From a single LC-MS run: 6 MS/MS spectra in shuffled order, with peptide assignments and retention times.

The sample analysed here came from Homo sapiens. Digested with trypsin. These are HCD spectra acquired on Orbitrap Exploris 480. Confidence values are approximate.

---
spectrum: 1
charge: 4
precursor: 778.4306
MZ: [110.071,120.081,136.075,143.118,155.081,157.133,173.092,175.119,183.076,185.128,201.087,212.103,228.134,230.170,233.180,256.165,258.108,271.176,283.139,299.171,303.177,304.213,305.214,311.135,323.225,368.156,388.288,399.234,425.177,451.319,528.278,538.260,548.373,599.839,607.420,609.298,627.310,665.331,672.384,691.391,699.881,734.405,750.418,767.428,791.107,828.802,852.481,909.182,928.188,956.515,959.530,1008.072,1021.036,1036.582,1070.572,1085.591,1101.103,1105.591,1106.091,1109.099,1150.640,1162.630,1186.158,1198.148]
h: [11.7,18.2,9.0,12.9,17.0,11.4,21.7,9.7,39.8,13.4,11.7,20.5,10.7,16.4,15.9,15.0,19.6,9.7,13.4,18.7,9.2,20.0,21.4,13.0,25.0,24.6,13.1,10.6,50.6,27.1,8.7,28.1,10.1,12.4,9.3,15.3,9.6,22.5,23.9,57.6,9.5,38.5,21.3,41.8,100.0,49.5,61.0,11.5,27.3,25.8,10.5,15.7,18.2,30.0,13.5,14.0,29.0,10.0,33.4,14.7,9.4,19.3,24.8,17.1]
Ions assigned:
mz,ion
451.32,y1 +K(tmtpro)
607.42,y2 +R
304.21,y2^2
1085.59,y6
599.84,y7^2 +I
699.88,y9^2 +AE
1008.07,y12^2 +PSK(tmtpro)
672.38,y12^3
1036.58,y13^2 +G
691.39,y13^3
1101.10,y14^2 +E
734.41,y14^3
1150.64,y15^2 +V
767.43,y15^3
1186.16,y16^2 +A
791.11,y16^3
828.80,y17^3 +I
852.48,y18^3 +A
909.18,y20^3 +GL
928.19,y21^3 +G
201.09,b2 +EA
258.11,b3 +G
627.31,b8
183.08,b2-H2O
311.14,b4-H2O
368.16,b5-H2O
425.18,b6-H2O
538.26,b7-H2O
609.30,b8-H2O
173.09,a2
155.08,int GP
157.13,int LA-CO
185.13,int LA
228.13,int GGL
256.17,int AIA
299.17,int AGGL
120.08,immonium F
305.21,cleaved tag
Peptide matches:
1. EAGAGGLAIAVEGPSK(tmtpro)AEISFEDRK(tmtpro) 99%
Recorded at 78.9 min

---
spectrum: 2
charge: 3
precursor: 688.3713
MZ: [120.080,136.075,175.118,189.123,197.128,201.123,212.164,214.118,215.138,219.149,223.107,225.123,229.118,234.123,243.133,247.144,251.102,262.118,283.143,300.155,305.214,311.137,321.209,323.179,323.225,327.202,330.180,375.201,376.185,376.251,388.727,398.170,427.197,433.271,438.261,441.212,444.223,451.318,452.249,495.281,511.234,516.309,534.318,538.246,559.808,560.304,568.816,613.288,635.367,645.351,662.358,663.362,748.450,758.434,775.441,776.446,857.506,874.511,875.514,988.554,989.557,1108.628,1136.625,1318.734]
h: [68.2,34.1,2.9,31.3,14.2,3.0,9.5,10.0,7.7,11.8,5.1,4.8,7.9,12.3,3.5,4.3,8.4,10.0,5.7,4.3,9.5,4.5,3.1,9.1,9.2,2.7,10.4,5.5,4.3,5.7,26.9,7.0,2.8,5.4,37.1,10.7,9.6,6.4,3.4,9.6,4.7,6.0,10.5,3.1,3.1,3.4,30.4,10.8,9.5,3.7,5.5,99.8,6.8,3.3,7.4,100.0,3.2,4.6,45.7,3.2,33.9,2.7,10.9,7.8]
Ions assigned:
mz,ion
189.12,y2 +LG
376.25,b1 +(tmtpro)-A
433.27,b2 +G
534.32,b3 +T
663.36,b4 +E
776.45,b5 +L
875.51,b6 +V
989.56,b7 +N
1136.63,b8 +F
300.16,y3-H2O
516.31,b3-H2O
645.35,b4-H2O
758.43,b5-H2O
857.51,b6-H2O
1318.73,b10-H2O
635.37,a4
748.45,a5
1108.63,a8
201.12,int LS
214.12,int VN
215.14,int EL-CO
219.15,int FV-CO
223.11,int SY-CO
225.12,int EL-H2O
229.12,int VE
234.12,int NF-CO
243.13,int EL
247.14,int FV
251.10,int SY
262.12,int NF
283.14,int YF-CO
311.14,int YF
327.20,int LVN
375.20,int NFL
376.19,int FVE
398.17,int SYF
120.08,immonium F
136.08,immonium Y
305.21,cleaved tag
Peptide matches:
1. (tmtpro)-AGTELVNFLSYFVELG 99%
Recorded at 109.5 min

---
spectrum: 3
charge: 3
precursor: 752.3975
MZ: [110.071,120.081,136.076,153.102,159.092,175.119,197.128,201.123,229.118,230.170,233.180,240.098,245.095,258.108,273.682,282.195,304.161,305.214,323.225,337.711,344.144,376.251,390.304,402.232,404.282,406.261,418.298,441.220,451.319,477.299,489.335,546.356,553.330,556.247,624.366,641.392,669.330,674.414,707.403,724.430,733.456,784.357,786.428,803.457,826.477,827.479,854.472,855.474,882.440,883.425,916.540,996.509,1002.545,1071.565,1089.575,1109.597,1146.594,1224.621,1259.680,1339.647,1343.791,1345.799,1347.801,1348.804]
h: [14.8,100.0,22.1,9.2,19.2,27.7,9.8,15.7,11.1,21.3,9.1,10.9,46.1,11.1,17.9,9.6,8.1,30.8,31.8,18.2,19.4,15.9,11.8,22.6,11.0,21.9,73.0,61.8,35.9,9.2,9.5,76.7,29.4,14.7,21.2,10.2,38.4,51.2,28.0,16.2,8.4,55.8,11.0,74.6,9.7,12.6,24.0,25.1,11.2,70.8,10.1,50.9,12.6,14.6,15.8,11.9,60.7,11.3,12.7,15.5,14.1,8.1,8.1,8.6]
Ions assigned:
mz,ion
175.12,y1 +R
304.16,y2 +Q(deam)
441.22,y3 +H
556.25,y4 +D
669.33,y5 +L
784.36,y6 +D
883.43,y7 +V
996.51,y8 +L
1109.60,y9 +L
1224.62,y10 +D
1339.65,y11 +D
418.30,b1 +(tmtpro)-L
546.36,b2 +Q
674.41,b3 +Q
803.46,b4 +E
916.54,b5 +L
1146.59,b7 +DD
1259.68,b8 +L
786.43,b4-NH3
390.30,a1
201.12,int LD-CO
229.12,int LD
240.10,int QE-H2O
258.11,int QE
344.14,int LDD
110.07,immonium H
305.21,cleaved tag
Peptide matches:
1. (tmtpro)-LQQELDDLLVDLDHQ(deam)R 99%
Recorded at 104.4 min

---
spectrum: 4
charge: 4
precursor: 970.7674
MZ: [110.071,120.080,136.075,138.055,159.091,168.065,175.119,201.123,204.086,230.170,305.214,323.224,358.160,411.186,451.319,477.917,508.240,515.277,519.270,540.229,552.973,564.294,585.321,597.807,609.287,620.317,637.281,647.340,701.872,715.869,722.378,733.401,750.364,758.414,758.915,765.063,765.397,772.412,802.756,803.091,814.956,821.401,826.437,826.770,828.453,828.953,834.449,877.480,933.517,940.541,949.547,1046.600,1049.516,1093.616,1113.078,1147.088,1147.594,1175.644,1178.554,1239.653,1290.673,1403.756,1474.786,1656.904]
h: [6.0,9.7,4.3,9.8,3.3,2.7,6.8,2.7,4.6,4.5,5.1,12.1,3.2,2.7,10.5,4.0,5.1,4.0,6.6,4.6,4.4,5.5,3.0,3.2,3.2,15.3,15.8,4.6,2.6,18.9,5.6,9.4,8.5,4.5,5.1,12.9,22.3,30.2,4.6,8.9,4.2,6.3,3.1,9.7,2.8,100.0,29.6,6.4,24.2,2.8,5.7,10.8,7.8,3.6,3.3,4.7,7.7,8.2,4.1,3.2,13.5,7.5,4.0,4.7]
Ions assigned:
mz,ion
175.12,y1 +R
519.27,y4 +C(cam)LA
620.32,y5 +T
733.40,y6 +L
834.45,y7 +T
933.52,y8 +V
1046.60,y9 +L
1175.64,y10 +E
1290.67,y11 +N(deam)
1403.76,y12 +L
1474.79,y13 +A
564.29,b3 +(tmtpro)-SGN(deam)
597.81,b8^2
647.34,b9^2 +V
715.87,b10^2 +H
772.41,b11^2 +L
515.28,b11^3
1656.90,b12 +L
828.95,b12^2
552.97,b12^3
877.48,b13^2 +P
585.32,b13^3
1147.09,b18^2
765.06,b18^3
802.76,b19^3 +L
826.44,b20^3 +A
201.12,int VT
358.16,int LN(deam)E
411.19,int PPSE
508.24,int PPPSE
540.23,int PPSEE
637.28,int PPPSEE
110.07,immonium H
120.08,immonium F
305.21,cleaved tag
765.40,b18^3 isotope
803.09,b19^3 isotope
1147.59,b18^2 isotope
Peptide matches:
1. (tmtpro)-SGN(deam)TFRPEVHLLPPPSEELALN(deam)ELVTLTC(cam)LAR 95%
Recorded at 104.9 min

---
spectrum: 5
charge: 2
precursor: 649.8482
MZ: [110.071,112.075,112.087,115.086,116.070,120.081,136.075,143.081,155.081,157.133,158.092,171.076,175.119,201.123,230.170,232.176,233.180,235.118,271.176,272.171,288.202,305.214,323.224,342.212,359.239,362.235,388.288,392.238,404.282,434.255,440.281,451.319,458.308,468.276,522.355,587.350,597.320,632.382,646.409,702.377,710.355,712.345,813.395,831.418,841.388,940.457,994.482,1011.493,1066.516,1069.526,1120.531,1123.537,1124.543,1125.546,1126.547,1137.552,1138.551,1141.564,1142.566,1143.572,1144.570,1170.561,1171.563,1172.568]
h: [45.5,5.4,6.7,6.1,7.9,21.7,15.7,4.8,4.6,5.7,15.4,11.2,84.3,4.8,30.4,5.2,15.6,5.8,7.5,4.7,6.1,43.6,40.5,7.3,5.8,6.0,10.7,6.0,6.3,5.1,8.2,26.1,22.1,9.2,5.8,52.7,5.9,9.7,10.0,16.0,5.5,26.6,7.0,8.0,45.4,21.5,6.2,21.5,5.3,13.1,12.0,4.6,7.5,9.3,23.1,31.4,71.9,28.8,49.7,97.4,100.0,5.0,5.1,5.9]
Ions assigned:
mz,ion
175.12,y1 +R
288.20,y2 +L
359.24,y3 +A
458.31,y4 +V
587.35,y5 +E
702.38,y6 +N(deam)
831.42,y7 +E
468.28,b1 +(tmtpro)-Y
597.32,b2 +E
712.35,b3 +N(deam)
841.39,b4 +E
940.46,b5 +V
1011.49,b6 +A
158.09,y1-NH3
271.18,y2-NH3
342.21,y3-NH3
440.28,a1
813.40,a4
112.09,immonium R-NH3
136.08,immonium Y
305.21,cleaved tag
Peptide matches:
1. (tmtpro)-YEN(deam)EVALR 99%
Recorded at 54.4 min

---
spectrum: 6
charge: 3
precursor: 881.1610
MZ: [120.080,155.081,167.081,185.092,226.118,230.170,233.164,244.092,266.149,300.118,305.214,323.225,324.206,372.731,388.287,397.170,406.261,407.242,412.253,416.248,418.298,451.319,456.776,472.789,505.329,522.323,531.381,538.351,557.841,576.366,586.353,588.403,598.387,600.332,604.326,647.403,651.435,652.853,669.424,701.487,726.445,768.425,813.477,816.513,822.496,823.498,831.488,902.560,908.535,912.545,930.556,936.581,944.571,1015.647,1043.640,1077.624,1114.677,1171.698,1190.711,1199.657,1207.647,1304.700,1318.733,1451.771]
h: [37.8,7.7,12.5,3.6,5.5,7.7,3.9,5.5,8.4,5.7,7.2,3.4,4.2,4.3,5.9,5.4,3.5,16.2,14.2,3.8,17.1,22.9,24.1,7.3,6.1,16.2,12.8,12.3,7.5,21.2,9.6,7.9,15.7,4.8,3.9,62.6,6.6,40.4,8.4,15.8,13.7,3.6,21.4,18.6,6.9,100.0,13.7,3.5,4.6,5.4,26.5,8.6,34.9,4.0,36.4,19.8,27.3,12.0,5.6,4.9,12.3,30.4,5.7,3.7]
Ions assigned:
mz,ion
538.35,y2 +K(tmtpro)S
651.44,y3 +L
908.54,y5 +EQ
1207.65,y8 +PSD
604.33,y8^2
1304.70,y9 +P
652.85,y9^2
1451.77,y10 +F
406.26,b1 +(tmtpro)-T
505.33,b2 +V
576.37,b3 +A
647.40,b4 +A
831.49,b6 +PS
930.56,b7 +V
1077.62,b8 +F
1190.71,b9 +I
726.45,b5-H2O
813.48,b6-H2O
912.55,b7-H2O
902.56,a7
300.12,int PSD
397.17,int PPSD
120.08,immonium F
305.21,cleaved tag
Peptide matches:
1. (tmtpro)-TVAAPSVFIFPPSDEQLK(tmtpro)S 99%
Recorded at 100.6 min